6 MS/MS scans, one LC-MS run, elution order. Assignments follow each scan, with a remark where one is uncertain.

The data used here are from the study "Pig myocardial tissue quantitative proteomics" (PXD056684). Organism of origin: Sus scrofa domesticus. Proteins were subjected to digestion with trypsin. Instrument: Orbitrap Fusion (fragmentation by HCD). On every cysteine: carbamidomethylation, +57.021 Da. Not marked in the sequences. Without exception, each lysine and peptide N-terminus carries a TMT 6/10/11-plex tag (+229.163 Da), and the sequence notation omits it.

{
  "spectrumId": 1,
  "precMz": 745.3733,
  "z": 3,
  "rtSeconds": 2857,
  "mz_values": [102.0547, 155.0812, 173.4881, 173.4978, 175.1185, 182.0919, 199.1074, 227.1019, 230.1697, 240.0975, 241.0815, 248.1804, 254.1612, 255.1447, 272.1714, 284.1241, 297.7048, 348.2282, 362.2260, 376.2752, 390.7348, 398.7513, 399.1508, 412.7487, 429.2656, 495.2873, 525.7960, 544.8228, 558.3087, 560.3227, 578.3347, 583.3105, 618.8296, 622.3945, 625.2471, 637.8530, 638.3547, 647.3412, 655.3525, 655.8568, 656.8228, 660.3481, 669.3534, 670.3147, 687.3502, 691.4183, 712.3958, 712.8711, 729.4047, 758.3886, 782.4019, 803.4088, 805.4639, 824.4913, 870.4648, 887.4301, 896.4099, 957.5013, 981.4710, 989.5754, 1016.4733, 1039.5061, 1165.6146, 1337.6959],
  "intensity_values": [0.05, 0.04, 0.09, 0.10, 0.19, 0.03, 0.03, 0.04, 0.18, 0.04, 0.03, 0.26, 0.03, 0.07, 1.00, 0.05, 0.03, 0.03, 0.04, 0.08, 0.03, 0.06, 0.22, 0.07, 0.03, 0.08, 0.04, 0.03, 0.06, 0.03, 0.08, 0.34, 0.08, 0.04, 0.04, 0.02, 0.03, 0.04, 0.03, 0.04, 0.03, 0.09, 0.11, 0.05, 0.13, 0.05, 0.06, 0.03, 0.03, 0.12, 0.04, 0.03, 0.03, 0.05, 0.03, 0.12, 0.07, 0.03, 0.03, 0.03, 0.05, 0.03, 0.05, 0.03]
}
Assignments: no ion series assigned
What it could be: no confident match

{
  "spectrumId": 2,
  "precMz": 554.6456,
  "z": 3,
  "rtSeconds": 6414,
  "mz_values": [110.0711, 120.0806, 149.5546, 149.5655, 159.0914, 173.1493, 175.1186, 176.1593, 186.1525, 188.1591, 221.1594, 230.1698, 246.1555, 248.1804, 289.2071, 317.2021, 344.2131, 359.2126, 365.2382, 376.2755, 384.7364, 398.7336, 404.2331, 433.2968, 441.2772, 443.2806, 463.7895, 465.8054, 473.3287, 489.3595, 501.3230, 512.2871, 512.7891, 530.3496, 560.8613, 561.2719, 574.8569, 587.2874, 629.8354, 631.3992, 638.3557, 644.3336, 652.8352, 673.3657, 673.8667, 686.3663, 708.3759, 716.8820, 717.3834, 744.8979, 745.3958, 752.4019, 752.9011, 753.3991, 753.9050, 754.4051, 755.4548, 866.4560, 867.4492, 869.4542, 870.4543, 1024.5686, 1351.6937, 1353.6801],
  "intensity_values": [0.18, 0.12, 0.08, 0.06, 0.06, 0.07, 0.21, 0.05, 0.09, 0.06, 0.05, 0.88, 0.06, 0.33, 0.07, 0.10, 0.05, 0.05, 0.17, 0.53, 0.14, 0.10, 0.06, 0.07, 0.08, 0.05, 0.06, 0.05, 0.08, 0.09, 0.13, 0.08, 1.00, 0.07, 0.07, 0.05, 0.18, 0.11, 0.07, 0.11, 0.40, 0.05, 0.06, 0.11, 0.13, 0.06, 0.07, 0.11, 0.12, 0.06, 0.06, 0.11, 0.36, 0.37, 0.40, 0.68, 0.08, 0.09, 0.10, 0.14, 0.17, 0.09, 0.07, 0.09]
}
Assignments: no ion series assigned
What it could be: not identified

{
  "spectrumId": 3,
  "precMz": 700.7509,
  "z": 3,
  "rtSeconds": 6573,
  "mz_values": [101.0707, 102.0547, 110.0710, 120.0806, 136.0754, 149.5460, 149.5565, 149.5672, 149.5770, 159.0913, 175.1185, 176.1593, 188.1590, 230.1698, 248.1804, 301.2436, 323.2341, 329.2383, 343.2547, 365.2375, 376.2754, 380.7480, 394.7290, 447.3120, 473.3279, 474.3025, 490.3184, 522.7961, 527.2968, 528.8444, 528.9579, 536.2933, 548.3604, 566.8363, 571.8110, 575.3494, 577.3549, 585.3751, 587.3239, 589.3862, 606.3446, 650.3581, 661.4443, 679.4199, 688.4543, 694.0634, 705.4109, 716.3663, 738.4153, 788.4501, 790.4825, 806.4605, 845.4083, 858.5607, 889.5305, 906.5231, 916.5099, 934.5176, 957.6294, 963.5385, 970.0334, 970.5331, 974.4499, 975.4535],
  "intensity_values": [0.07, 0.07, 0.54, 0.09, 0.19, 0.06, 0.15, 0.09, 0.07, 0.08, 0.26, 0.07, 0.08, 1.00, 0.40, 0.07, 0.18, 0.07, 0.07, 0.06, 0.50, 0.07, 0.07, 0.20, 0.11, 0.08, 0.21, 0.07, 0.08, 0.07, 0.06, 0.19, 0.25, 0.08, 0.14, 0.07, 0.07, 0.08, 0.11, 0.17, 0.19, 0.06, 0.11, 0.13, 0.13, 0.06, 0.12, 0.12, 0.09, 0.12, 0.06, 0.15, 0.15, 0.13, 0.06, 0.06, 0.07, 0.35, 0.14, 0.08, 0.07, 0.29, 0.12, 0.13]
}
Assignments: 376.2754 -> y1, 490.3184 -> y3, 589.3862 -> y4, 688.4543 -> y5, 858.5607 -> y7, 343.2547 -> b1, 101.0707 -> imm Q, 230.1698 -> cleaved tag
What it could be:
#1 IMTTAPRQGGLGVVGGK [0.90]
Further peaks fit a co-eluting peptide: LEDEEEM[Oxidation]NAELTAK (3+, m/z 699.36): 447.3120 -> y2, 548.3604 -> y3, 587.3239 -> b3, 661.4443 -> y4, 716.3663 -> b4, 790.4825 -> y5, 845.4083 -> b5, 974.4499 -> b6

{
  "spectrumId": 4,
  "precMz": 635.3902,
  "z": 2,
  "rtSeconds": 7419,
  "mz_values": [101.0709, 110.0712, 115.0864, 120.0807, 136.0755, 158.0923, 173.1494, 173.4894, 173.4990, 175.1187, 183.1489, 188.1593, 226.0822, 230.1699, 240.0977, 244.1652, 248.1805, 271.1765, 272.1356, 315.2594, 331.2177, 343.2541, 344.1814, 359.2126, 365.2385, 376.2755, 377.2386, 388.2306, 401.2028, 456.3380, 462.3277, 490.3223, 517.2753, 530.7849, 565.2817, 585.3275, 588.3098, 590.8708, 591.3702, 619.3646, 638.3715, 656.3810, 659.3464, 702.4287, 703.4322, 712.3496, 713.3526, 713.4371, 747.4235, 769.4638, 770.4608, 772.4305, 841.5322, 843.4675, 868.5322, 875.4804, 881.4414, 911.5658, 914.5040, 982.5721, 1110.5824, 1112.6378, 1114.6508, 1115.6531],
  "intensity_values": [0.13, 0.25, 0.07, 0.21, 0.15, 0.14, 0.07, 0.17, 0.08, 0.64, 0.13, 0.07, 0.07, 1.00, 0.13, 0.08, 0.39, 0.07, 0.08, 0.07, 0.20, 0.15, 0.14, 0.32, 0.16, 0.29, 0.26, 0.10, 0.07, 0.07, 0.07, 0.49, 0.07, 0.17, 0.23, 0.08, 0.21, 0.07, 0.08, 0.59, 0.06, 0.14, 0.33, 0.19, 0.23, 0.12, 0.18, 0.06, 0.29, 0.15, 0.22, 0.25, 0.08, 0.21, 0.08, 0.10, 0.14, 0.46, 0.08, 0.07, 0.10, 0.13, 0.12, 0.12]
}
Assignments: 175.1187 -> y1, 911.5658 -> y8, 359.2126 -> b1, 656.3810 -> b4, 769.4638 -> b5, 868.5322 -> b6, 982.5721 -> b7, 158.0923 -> y1-NH3, 271.1765 -> y2-NH3, 638.3715 -> b4-H2O, 331.2177 -> a1, 230.1699 -> cleaved tag
What it could be:
#1 EPLSLVNLR [0.85]
Further peaks fit a co-eluting peptide: FLEQQNAALAAEVNR (3+, m/z 635.01): 388.2306 -> y3, 490.3223 -> b2, 517.2753 -> y4, 588.3098 -> y5, 619.3646 -> b3, 659.3464 -> y6, 747.4235 -> b4, 772.4305 -> y7, 843.4675 -> y8, 875.4804 -> b5, 914.5040 -> y9

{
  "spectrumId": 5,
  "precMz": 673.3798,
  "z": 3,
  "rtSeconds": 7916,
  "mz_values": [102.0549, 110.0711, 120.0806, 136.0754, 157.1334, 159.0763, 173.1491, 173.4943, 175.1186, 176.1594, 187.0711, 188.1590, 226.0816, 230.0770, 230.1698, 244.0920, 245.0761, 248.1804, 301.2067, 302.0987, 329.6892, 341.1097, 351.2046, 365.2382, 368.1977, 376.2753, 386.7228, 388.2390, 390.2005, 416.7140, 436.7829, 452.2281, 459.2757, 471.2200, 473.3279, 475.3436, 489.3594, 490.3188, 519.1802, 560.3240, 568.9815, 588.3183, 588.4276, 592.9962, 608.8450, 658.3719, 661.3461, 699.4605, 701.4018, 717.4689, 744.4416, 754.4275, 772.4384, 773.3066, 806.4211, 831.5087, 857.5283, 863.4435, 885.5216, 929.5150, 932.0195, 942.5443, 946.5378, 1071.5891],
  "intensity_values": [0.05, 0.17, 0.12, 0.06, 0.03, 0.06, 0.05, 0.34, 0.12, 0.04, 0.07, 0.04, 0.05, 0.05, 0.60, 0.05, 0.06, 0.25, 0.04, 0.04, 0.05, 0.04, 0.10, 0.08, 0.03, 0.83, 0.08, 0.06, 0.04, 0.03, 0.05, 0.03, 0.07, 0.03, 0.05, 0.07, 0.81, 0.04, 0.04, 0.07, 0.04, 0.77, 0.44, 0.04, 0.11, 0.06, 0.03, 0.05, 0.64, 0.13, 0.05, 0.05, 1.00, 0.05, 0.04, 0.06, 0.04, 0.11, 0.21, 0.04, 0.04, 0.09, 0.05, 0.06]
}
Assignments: no ion series assigned
What it could be: unidentified

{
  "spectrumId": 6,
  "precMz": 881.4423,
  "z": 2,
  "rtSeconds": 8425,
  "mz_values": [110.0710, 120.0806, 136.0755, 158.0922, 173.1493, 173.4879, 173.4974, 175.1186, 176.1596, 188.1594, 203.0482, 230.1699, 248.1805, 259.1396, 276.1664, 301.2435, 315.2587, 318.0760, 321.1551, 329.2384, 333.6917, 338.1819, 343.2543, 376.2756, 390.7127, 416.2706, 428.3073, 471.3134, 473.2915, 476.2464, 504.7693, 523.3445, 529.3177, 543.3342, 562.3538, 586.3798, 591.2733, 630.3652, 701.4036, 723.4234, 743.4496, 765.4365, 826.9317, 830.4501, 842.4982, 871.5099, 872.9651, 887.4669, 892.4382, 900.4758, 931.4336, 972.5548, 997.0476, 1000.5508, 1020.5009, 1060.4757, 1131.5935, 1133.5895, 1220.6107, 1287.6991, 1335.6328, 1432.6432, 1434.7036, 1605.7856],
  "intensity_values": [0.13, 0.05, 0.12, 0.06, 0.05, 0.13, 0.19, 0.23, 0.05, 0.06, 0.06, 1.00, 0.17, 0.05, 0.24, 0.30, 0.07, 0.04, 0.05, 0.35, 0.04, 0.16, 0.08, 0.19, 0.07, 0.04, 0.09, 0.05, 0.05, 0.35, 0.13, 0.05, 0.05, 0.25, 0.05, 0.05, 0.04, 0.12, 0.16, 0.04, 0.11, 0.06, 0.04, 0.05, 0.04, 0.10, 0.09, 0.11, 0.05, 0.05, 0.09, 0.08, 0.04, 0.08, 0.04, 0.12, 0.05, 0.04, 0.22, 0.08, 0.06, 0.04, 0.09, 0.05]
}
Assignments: no ion series assigned
What it could be: no confident match
Part of the spectrum fits: VVDSLQTSLDAETR (2+, m/z 881.97): 175.1186 -> y1, 276.1664 -> y2, 428.3073 -> b2, 476.2464 -> y4, 543.3342 -> b3, 591.2733 -> y5, 630.3652 -> b4, 743.4496 -> b5, 871.5099 -> b6, 892.4382 -> y8, 972.5548 -> b7, 1020.5009 -> y9, 1220.6107 -> y11, 1287.6991 -> b10, 1335.6328 -> y12, 1434.7036 -> y13